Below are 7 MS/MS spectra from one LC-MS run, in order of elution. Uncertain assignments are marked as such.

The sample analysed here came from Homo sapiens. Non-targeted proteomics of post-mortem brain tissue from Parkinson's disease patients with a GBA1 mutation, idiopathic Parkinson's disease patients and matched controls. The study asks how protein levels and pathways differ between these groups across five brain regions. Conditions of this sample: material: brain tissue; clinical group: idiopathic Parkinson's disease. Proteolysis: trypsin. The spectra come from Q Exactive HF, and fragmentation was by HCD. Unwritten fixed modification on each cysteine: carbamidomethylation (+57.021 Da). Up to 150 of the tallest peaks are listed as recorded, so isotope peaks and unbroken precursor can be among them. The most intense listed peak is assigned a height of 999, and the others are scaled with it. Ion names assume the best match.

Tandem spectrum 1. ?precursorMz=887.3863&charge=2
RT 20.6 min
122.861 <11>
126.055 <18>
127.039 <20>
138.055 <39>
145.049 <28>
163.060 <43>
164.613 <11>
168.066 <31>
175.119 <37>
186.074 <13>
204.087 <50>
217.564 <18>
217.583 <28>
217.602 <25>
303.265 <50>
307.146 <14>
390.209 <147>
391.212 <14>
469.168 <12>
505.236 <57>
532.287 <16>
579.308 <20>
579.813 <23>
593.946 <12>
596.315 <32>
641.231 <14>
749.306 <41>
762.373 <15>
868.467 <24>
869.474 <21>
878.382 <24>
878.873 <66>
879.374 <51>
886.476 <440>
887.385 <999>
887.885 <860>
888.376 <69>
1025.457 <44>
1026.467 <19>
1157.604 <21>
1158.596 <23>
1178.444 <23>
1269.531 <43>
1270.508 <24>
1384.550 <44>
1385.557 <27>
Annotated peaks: [(175.119, "y1"), (390.209, "y4"), (391.212, "y4 isotope"), (505.236, "y5"), (596.315, "b6"), (749.306, "y7"), (878.382, "precursor-H2O++"), (878.873, "precursor-NH3++"), (879.374, "precursor-NH3++ isotope"), (887.385, "precursor++"), (887.885, "precursor++ isotope"), (1025.457, "b11"), (1026.467, "b11 isotope"), (1178.444, "y12"), (1269.531, "b13"), (1384.550, "b14"), (1385.557, "b14 isotope")]
Proposed peptides:
1) RAAPAEGAGEDEDDGASR: good

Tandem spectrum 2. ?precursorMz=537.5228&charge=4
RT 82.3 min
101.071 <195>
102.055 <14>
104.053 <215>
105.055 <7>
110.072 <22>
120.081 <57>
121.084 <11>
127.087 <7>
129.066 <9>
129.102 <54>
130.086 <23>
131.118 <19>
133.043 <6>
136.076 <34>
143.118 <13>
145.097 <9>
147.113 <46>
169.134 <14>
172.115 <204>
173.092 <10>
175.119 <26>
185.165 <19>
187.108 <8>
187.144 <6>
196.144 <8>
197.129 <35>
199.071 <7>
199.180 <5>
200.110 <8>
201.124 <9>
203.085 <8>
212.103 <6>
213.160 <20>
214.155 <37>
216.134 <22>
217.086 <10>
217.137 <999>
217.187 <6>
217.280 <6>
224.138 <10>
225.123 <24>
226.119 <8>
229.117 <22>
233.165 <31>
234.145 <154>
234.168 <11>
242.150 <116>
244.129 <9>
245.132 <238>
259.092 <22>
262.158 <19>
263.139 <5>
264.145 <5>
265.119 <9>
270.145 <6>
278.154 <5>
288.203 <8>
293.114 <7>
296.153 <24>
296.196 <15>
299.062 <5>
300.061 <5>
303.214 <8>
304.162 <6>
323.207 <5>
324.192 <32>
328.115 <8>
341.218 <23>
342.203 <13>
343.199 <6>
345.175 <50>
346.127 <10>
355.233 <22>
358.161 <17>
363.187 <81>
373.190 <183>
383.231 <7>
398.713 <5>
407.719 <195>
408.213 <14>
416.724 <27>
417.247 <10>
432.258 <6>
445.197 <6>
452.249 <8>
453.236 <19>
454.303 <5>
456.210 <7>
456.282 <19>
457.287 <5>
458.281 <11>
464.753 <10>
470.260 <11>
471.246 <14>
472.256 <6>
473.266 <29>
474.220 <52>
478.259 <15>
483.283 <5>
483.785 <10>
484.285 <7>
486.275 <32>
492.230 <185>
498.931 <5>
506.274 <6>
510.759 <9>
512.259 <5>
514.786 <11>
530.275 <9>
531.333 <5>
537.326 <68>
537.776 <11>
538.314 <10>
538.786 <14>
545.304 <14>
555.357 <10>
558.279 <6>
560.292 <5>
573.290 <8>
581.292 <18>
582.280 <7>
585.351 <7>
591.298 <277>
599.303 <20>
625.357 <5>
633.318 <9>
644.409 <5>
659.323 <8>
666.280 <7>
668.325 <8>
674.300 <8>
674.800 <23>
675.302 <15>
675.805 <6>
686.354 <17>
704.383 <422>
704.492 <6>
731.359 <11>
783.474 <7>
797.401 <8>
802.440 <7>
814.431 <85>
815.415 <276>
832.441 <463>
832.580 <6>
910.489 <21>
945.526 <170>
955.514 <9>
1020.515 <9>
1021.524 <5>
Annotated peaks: [(101.071, "imm Q"), (102.055, "imm E"), (133.043, "imm C(cam)"), (175.119, "y1"), (216.134, "a2"), (226.119, "b2-H2O"), (244.129, "b2"), (303.214, "y2"), (342.203, "b6++"), (343.199, "b3"), (432.258, "y3"), (456.282, "b4"), (457.287, "b4 isotope"), (510.759, "y8++"), (531.333, "y4"), (555.357, "b5"), (560.292, "y9++"), (644.409, "y5"), (1020.515, "y8"), (1021.524, "y8 isotope")]
Proposed peptides:
1) KDVIVQDDDVDCTLVEKR: tentative

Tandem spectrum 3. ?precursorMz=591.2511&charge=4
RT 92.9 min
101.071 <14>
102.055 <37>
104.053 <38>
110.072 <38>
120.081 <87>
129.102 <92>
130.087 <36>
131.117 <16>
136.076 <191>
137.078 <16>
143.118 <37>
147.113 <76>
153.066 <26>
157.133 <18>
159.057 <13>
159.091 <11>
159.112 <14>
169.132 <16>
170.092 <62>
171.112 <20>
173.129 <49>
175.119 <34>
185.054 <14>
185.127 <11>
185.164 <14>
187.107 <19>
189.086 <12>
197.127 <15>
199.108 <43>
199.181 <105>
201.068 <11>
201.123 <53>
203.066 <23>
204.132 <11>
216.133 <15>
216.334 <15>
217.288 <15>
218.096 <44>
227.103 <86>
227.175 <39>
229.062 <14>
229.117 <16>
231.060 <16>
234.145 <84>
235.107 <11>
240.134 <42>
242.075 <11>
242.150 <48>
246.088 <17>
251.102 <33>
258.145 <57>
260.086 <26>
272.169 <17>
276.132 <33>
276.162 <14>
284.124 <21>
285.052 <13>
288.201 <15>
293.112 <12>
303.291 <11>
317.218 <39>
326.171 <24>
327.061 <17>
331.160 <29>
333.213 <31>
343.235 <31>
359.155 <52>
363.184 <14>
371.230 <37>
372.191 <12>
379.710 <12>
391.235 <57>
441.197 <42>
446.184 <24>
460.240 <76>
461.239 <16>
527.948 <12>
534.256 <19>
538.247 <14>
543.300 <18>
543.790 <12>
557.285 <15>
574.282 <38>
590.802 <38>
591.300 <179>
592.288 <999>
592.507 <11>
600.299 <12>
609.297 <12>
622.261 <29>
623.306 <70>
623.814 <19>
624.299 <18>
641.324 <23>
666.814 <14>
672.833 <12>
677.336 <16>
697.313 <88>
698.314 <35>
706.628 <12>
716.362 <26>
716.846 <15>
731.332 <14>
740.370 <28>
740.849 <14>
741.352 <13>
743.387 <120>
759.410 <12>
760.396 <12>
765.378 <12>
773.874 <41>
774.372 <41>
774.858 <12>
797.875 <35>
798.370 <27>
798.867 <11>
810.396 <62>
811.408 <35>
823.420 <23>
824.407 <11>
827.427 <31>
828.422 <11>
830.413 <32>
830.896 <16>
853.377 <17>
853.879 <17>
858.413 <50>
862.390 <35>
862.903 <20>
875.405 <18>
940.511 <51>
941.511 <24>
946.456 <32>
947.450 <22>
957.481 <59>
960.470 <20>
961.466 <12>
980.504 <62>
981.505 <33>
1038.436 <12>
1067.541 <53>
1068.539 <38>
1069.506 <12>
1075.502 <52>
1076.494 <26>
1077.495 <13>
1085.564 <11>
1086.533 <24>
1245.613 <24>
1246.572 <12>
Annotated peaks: [(102.055, "imm E"), (104.053, "imm M"), (110.072, "imm H"), (120.081, "imm F"), (129.102, "y1-H2O"), (130.087, "y1-NH3"), (136.076, "imm Y"), (137.078, "imm Y isotope"), (147.113, "y1"), (218.096, "a2"), (229.062, "b2-NH3"), (246.088, "b2"), (258.145, "y2-H2O"), (363.184, "y3"), (460.240, "y4"), (461.239, "internal SIYP"), (600.299, "y10-H2O++"), (623.306, "y5"), (666.814, "y11++"), (740.370, "y12++"), (797.875, "y13++"), (798.370, "y13++ isotope"), (798.867, "y13++ 2nd isotope"), (823.420, "y7"), (853.377, "y14-H2O++"), (853.879, "y14-H2O++ isotope"), (862.390, "y14++"), (960.470, "y8"), (961.466, "y8 isotope")]
Proposed peptides:
1) NMDDYEDFDEKHSIYPSEK: firm

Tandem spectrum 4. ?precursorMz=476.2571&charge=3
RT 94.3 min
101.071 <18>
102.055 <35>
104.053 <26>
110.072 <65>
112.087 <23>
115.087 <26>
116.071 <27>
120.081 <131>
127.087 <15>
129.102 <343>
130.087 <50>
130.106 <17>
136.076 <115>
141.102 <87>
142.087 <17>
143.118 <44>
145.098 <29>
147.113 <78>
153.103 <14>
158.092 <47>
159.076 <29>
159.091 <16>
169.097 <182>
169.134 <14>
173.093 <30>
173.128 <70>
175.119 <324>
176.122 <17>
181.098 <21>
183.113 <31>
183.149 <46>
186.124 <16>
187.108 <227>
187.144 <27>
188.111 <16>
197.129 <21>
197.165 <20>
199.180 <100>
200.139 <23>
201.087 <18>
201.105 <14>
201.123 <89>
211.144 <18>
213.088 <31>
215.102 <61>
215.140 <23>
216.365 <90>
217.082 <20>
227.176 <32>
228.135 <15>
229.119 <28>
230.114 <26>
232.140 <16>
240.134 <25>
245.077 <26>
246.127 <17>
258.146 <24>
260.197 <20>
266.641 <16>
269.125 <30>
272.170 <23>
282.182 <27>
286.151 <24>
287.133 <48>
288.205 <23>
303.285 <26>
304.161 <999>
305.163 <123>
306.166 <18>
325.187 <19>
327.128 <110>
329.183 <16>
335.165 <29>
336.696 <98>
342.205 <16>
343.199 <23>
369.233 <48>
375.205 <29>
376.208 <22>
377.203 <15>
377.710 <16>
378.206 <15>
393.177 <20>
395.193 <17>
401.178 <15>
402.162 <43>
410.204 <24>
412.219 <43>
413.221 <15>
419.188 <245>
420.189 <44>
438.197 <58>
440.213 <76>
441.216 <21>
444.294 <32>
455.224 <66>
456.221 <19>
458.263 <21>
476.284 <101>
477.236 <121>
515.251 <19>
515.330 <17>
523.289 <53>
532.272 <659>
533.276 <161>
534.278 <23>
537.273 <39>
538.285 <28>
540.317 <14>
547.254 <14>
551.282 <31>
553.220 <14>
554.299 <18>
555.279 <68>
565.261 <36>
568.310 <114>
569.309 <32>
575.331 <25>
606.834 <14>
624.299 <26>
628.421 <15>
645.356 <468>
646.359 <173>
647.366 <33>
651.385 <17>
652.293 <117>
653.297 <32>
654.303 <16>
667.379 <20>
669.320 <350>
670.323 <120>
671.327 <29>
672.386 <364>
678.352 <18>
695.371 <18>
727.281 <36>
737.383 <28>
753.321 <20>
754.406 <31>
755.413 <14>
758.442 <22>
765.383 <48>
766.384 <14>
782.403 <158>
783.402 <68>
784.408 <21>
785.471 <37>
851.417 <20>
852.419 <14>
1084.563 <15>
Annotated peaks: [(102.055, "imm E"), (112.087, "imm R-NH3"), (158.092, "y1-NH3"), (175.119, "y1"), (176.122, "y1 isotope"), (187.108, "a2"), (188.111, "a2 isotope"), (199.180, "internal IL-CO"), (200.139, "internal NI-CO"), (201.123, "internal LD-CO"), (213.088, "internal PD"), (215.102, "b2"), (217.082, "internal DE-CO"), (227.176, "internal IL"), (228.135, "internal NI"), (229.119, "internal LD"), (245.077, "internal DE"), (266.641, "y4++"), (286.151, "y2-H2O"), (287.133, "y2-NH3"), (304.161, "y2"), (305.163, "y2 isotope"), (306.166, "y2 2nd isotope"), (325.187, "b3-H2O"), (327.128, "internal PDN"), (335.165, "b6++"), (342.205, "internal LLD"), (343.199, "b3"), (401.178, "y3-H2O"), (402.162, "y3-NH3"), (419.188, "y3"), (420.189, "y3 isotope"), (440.213, "internal PDNI"), (441.216, "internal PDNI isotope"), (455.224, "internal KPDN"), (515.251, "y4-NH3"), (532.272, "y4"), (533.276, "y4 isotope"), (534.278, "y4 2nd isotope"), (555.279, "b5"), (606.834, "y10++"), (645.356, "y5"), (646.359, "y5 isotope"), (647.366, "y5 2nd isotope"), (652.293, "b6-NH3"), (653.297, "b6-NH3 isotope"), (654.303, "b6-NH3 2nd isotope"), (669.320, "b6"), (670.323, "b6 isotope"), (671.327, "b6 2nd isotope"), (754.406, "a7"), (755.413, "a7 isotope"), (758.442, "y6"), (765.383, "b7-NH3"), (766.384, "b7-NH3 isotope"), (782.403, "b7"), (783.402, "b7 isotope"), (784.408, "b7 2nd isotope"), (1084.563, "y9")]
Proposed peptides:
1) DVKPDNILLDER: firm

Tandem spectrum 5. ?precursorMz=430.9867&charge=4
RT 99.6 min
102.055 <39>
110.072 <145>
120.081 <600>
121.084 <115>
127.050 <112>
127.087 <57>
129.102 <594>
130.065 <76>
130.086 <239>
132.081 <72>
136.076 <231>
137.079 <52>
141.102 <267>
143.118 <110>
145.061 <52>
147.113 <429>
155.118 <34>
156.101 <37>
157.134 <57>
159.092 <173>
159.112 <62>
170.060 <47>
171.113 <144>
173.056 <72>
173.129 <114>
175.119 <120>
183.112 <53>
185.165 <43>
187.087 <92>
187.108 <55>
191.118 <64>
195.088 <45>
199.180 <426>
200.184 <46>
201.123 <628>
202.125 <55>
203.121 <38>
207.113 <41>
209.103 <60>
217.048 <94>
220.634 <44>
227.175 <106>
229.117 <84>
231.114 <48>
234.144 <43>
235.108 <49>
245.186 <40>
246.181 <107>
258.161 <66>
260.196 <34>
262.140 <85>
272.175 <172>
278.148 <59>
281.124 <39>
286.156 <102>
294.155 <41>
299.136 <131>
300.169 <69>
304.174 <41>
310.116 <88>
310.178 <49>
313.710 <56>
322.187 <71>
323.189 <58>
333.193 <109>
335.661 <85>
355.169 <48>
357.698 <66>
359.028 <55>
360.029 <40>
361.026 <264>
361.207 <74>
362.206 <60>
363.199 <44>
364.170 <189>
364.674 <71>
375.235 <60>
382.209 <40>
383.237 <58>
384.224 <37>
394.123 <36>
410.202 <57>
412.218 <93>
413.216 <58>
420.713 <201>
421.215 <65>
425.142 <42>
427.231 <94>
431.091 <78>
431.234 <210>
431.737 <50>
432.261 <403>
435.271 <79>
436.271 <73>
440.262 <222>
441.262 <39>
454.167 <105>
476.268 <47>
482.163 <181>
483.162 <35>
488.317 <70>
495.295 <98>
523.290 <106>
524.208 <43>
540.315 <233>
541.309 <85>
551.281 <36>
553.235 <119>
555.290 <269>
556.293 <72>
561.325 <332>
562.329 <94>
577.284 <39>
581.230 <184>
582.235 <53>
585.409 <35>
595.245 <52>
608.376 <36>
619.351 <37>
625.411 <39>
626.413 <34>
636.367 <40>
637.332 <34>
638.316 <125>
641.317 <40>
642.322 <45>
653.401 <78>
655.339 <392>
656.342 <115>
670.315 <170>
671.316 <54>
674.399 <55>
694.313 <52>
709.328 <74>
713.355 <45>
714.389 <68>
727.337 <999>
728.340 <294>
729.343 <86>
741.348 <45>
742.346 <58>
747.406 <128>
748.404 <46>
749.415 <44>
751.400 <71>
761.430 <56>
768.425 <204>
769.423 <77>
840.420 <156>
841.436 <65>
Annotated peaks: [(110.072, "imm H"), (129.102, "y1-H2O"), (130.086, "y1-NH3"), (147.113, "y1"), (201.123, "a2"), (202.125, "a2 isotope"), (220.634, "y4++"), (229.117, "b2"), (246.181, "y2"), (278.148, "y5++"), (281.124, "internal PSN-H2O"), (294.155, "internal GHV"), (299.136, "internal PSN"), (310.116, "internal DGH"), (335.661, "y6++"), (355.169, "y7-H2O++"), (364.170, "y7++"), (364.674, "y7++ isotope"), (383.237, "y3"), (412.218, "internal PSNL"), (420.713, "y8++"), (421.215, "y8++ isotope"), (425.142, "internal DDGH"), (427.231, "internal KPSN"), (440.262, "y4"), (441.262, "y4 isotope"), (523.290, "b5-H2O"), (555.290, "y5"), (556.293, "y5 isotope"), (637.332, "b6-H2O"), (638.316, "b6-NH3"), (655.339, "b6"), (656.342, "b6 isotope"), (670.315, "y6"), (671.316, "y6 isotope"), (709.328, "y7-H2O"), (727.337, "y7"), (728.340, "y7 isotope"), (729.343, "y7 2nd isotope"), (751.400, "b7-NH3"), (768.425, "b7"), (769.423, "b7 isotope"), (840.420, "y8")]
Proposed peptides:
1) DIKPSNLLLGDDGHVK: firm

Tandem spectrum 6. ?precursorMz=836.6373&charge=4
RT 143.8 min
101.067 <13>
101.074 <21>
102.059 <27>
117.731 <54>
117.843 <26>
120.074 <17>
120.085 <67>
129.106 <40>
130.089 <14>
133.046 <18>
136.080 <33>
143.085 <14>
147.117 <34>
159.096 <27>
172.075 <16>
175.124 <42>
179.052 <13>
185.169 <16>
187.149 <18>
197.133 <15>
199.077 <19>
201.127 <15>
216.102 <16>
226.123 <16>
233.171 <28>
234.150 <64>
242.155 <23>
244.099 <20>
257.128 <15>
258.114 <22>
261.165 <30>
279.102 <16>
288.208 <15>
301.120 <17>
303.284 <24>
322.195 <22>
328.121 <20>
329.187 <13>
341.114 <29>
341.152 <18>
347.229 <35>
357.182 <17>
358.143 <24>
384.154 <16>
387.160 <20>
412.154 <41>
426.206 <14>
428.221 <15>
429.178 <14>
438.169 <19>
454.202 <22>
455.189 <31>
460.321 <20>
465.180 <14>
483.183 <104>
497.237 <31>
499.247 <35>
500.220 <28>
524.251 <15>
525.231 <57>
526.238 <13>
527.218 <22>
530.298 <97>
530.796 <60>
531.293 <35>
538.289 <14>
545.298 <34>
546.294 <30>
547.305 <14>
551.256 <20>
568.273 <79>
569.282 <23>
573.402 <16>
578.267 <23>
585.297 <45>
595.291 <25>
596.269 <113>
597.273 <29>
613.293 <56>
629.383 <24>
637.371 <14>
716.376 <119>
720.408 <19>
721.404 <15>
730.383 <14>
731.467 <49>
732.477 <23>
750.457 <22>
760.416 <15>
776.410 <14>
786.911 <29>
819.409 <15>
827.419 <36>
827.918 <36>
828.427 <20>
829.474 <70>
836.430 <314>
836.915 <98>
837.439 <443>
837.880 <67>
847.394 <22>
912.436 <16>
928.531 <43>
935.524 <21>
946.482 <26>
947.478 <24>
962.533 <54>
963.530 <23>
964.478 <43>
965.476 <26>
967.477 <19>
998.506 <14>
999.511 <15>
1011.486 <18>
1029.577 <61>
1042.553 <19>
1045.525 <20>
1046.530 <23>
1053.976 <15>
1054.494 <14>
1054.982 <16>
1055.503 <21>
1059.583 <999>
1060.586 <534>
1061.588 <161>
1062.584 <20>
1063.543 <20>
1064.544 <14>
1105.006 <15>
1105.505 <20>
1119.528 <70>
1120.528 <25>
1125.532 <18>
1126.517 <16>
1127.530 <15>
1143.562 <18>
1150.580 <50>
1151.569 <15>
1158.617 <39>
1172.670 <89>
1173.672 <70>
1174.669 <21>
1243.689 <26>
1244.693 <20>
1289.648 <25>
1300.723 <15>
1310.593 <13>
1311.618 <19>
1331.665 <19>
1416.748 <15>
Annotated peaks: [(347.229, "y3"), (573.402, "y5"), (731.467, "y7"), (776.410, "y17++"), (935.524, "y9")]
Proposed peptides:
1) ESESCDCLQGFQLTHSLGGGTGSGM(+15.99)GTLLISK: tentative

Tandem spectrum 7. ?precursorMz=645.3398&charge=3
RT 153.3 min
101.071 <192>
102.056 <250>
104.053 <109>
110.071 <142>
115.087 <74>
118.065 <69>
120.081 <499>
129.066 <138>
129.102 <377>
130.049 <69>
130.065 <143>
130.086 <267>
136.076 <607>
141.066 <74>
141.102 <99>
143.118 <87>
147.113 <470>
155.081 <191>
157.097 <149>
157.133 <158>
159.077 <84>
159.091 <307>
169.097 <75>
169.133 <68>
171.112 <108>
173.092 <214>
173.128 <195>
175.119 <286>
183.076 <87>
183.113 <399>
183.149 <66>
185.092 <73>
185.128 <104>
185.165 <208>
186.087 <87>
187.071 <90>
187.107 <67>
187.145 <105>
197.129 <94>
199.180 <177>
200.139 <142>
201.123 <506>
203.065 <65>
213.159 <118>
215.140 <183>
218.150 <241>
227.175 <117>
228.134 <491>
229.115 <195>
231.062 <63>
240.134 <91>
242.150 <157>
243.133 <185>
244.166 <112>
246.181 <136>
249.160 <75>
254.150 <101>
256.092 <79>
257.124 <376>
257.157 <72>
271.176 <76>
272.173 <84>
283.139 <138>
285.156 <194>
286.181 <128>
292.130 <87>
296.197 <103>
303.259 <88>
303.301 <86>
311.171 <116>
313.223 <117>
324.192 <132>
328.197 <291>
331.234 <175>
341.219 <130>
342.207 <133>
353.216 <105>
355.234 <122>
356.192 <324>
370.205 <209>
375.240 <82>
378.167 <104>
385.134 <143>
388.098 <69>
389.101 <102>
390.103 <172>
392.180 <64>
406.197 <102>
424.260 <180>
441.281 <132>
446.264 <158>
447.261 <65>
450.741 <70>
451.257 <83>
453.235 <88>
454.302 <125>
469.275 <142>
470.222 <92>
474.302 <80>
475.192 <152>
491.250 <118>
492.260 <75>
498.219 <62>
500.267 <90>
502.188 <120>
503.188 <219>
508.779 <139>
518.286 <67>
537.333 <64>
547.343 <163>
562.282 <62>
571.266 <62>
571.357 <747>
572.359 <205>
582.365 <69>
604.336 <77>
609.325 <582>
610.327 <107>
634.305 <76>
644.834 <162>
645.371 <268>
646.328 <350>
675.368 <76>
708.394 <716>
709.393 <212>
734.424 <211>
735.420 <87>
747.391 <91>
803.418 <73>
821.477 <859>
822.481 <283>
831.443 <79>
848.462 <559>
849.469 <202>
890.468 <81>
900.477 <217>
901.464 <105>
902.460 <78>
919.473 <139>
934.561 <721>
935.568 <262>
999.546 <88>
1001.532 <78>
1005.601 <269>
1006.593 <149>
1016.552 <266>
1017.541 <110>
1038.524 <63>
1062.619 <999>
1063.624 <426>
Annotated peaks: [(102.056, "a1"), (136.076, "imm Y"), (175.119, "y1"), (201.123, "a2"), (229.115, "b2"), (271.176, "y2-NH3"), (283.139, "internal NPA"), (286.181, "y5++"), (324.192, "b3-H2O"), (342.207, "b3"), (375.240, "y3"), (406.197, "internal LEY"), (453.235, "b4-H2O"), (474.302, "y4"), (500.267, "y9-NH3++"), (508.779, "y9++"), (571.357, "y5"), (572.359, "y5 isotope"), (634.305, "b5"), (734.424, "y6"), (747.391, "b6"), (831.443, "y7-NH3"), (848.462, "y7"), (849.469, "y7 isotope"), (1016.552, "y9")]
Proposed peptides:
1) EVLEYLGNPANYPVSIR: firm
Probably co-isolated: GAVGALLVYDIAK/2 at m/z 645.38, with b2 129.066, y1 147.113, y2 218.150, b3 228.134, b4 285.156, y3 331.234, b5 356.192, y4 446.264, b6 469.275, b7 582.365, y5 609.325, y6 708.394, y7 821.477, y8 934.561, y9 1005.601, y10 1062.619